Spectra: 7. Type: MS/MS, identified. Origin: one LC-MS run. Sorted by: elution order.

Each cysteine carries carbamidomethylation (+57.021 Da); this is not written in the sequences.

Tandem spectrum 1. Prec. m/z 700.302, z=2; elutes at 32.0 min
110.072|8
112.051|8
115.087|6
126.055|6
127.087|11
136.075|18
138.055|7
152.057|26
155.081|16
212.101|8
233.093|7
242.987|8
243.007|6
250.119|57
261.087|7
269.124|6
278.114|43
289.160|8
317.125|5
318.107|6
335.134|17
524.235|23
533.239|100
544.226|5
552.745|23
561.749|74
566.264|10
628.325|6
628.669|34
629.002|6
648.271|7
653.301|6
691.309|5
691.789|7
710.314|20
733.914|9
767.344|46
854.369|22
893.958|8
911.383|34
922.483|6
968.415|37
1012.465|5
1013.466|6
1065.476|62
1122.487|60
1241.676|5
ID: NYGPGGSGGSGGYGGR, 99%
Annotation:
127.09	internal GP-CO
136.08	imm(Y)
155.08	internal GP
212.10	internal GPG
250.12	a2
261.09	b2-NH3
269.12	internal GPGG
278.11	b2
289.16	y3
317.13	b3-H2O
318.11	b3-NH3
335.13	b3
524.24	y13-H2O^2
533.24	y13^2
552.75	y14-H2O^2
561.75	y14^2
566.26	y6
653.30	y7
691.31	p-H2O^2
691.79	p-NH3^2
710.31	y8
767.34	y9
854.37	y10
911.38	y11
968.42	y12
1065.48	y13
1122.49	y14

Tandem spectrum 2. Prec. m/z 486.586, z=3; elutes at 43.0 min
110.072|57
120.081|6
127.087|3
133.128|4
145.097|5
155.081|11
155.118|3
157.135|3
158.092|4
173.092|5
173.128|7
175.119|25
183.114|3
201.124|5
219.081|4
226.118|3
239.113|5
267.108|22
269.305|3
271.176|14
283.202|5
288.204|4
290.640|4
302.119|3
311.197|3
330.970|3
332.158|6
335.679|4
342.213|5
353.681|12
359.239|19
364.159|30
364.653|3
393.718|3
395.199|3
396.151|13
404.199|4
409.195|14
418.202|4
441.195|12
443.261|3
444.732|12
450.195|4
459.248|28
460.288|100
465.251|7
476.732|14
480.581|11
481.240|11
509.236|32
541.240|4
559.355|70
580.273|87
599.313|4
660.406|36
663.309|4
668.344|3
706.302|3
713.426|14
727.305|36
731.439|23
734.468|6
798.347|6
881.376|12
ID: HEEIAM(ox)ATVTALR, 99%
Annotation:
110.07	imm(H)
145.10	internal AT-CO
155.08	internal AT-H2O
158.09	y1-NH3
173.09	internal AT
173.13	internal TV-CO
175.12	y1
183.11	internal TV-H2O
201.12	internal TV
219.08	internal AM(ox)
239.11	a2
267.11	b2
271.18	y2-NH3
288.20	y2
290.64	b5^2
342.21	y3-NH3
359.24	y3
364.16	b6^2
396.15	b3
441.20	b8-H2O^2
443.26	y4-NH3
450.20	b8^2
460.29	y4
465.25	p-CH4SO^3
480.58	p-H2O^3
481.24	a4
509.24	b4
559.36	y5
580.27	b5
660.41	y6
663.31	b6-CH4SO
713.43	y7-H2O
727.31	b6
731.44	y7
798.35	b7
881.38	b8-H2O

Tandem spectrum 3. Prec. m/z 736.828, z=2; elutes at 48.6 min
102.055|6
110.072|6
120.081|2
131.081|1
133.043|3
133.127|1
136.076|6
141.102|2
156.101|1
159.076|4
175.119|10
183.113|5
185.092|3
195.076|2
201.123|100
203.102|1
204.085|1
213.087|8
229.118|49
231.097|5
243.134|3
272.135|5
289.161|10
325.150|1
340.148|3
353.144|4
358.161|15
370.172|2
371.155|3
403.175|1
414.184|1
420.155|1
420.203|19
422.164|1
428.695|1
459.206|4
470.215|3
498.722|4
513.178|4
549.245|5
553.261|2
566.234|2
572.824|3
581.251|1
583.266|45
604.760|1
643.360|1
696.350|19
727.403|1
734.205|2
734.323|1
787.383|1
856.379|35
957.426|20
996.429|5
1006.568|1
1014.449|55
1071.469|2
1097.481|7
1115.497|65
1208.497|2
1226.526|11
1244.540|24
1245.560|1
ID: DLETGTCIYMNR, 99%
Annotation:
102.06	imm(E)
131.08	internal TG-CO
133.04	imm(C(cam))
136.08	imm(Y)
159.08	internal TG
175.12	y1
201.12	a2
203.10	internal ET-CO
213.09	internal ET-H2O
229.12	b2
231.10	internal ET
243.13	internal LE
272.14	y2-NH3
289.16	y2
340.15	b3-H2O
358.16	b3
403.18	y3-NH3
420.16	internal TGTC
420.20	y3
428.70	y6^2
459.21	b4
470.22	y7-H2O^2
498.72	y8-H2O^2
549.25	y9-H2O^2
566.23	y4-NH3
583.27	y4
696.35	y5
856.38	y6
957.43	y7
996.43	y8-H2O
1014.45	y8
1097.48	y9-H2O
1115.50	y9
1226.53	y10-H2O
1244.54	y10

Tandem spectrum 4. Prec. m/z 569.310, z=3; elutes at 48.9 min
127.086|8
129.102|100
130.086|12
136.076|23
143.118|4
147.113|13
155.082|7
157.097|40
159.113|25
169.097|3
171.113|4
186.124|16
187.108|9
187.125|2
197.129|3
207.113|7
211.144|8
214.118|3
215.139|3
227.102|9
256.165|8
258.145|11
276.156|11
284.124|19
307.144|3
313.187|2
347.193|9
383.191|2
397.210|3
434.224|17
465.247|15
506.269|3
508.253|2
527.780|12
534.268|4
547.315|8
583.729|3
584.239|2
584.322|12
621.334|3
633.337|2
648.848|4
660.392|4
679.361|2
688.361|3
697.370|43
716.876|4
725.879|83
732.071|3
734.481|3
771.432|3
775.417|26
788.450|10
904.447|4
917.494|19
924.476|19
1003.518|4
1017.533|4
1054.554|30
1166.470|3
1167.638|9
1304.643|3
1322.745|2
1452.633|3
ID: GVVGPELHEQLLSAEK, 99%
Annotation:
127.09	internal GP-CO
129.10	a2
130.09	y1-NH3
147.11	y1
155.08	internal GP
157.10	b2
227.10	internal PE
256.17	b3
258.15	y2-H2O
276.16	y2
284.12	internal GPE
313.19	b4
347.19	y3
383.19	internal VGPE
397.21	internal GPEL
434.22	y4
508.25	internal LHEQ
527.78	y9^2
584.32	y10^2
648.85	y11^2
660.39	y6
688.36	y12-H2O^2
697.37	y12^2
716.88	y13-H2O^2
725.88	y13^2
771.43	y7-NH3
775.42	y14^2
788.45	y7
917.49	y8
1054.55	y9
1167.64	y10

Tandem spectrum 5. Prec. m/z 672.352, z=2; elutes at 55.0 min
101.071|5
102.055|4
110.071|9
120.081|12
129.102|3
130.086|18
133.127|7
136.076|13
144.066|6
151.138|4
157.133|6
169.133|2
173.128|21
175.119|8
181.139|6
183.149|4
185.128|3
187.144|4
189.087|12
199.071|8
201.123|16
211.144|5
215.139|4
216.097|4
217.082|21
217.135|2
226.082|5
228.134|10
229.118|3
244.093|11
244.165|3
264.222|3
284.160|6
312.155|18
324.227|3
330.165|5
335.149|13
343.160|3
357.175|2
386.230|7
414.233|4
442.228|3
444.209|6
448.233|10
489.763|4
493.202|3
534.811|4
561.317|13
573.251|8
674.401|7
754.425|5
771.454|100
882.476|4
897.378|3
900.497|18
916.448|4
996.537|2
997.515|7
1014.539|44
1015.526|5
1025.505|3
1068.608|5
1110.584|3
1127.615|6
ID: DTINEPILLCR, 99%
Annotation:
102.06	imm(E)
175.12	y1
183.15	internal PI-CO
187.14	internal TI-CO
189.09	a2
199.07	b2-H2O
211.14	internal PI
215.14	internal TI
216.10	internal NE-CO
217.08	b2
226.08	internal NE-H2O
228.13	internal IN
244.09	internal NE
312.16	b3-H2O
324.23	internal PIL
330.17	b3
335.15	y2
357.18	internal INE
386.23	y6^2
444.21	b4
448.23	y3
561.32	y4
573.25	b5
674.40	y5
754.43	y6-NH3
771.45	y6
900.50	y7
996.54	y8-H2O
997.52	y8-NH3
1014.54	y8
1127.62	y9

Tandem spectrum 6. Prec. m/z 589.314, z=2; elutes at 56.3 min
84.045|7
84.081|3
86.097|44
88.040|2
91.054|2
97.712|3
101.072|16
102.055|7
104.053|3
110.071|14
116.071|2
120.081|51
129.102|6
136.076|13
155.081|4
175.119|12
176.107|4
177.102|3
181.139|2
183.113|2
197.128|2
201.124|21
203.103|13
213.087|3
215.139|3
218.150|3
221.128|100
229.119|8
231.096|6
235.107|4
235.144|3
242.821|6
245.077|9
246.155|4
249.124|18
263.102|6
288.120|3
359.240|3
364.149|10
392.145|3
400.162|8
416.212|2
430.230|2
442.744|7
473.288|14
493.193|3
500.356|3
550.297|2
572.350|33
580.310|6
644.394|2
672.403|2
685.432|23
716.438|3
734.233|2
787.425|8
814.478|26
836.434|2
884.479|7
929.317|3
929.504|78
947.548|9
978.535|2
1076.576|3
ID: TFDEIVNIAR, 99%
Annotation:
84.05	imm(E-H2O)
86.10	imm(L/I)
88.04	imm(D)
102.06	imm(E)
120.08	imm(F)
175.12	y1
221.13	a2
235.11	internal FD-CO
245.08	internal DE
246.16	y2
249.12	b2
263.10	internal FD
359.24	y3
364.15	b3
392.15	internal FDE
473.29	y4
493.19	b4
572.35	y5
580.31	p-H2O^2
685.43	y6
814.48	y7
929.50	y8
1076.58	y9

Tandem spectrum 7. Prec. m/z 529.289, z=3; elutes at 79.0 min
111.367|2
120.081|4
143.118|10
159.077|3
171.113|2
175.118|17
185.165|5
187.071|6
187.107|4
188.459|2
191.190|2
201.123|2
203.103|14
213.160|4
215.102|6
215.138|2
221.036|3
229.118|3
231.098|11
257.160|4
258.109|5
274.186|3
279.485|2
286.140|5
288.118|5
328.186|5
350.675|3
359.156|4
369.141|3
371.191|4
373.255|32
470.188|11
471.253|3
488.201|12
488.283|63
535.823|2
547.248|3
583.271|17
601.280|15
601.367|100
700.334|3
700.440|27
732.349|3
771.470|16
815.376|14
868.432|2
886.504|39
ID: TEGAELVDAVLDVVR, 99%
Annotation:
143.12	internal AV-CO
159.08	internal EG-CO
171.11	internal AV
175.12	y1
185.17	internal LV-CO
187.07	internal EG
187.11	internal VD-CO
201.12	internal LD-CO
203.10	a2
213.16	internal LV
215.10	internal VD
229.12	internal LD
231.10	b2
257.16	y2-NH3
258.11	internal EGA
274.19	y2
286.14	internal VDA
288.12	b3
328.19	internal LVD
359.16	b4
371.19	internal GAEL
373.26	y3
470.19	b5-H2O
471.25	y4-NH3
488.20	b5
488.28	y4
583.27	b6-H2O
601.28	b6
601.37	y5
700.44	y6
771.47	y7
815.38	b8
886.50	y8

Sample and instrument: The origin of the sample is Homo sapiens. Recorded for this sample: strain: HCA2-hTert; material: primary fibroblasts; genotype: wild type; treatment: heavy SILAC labeling (13C6 Arg, 13C6 Lys); time: 4 days of labeling; medium: SILAC MEM with 15% dialyzed FBS; setting: confluent quiescent culture; fraction: 4. Fragmented by HCD.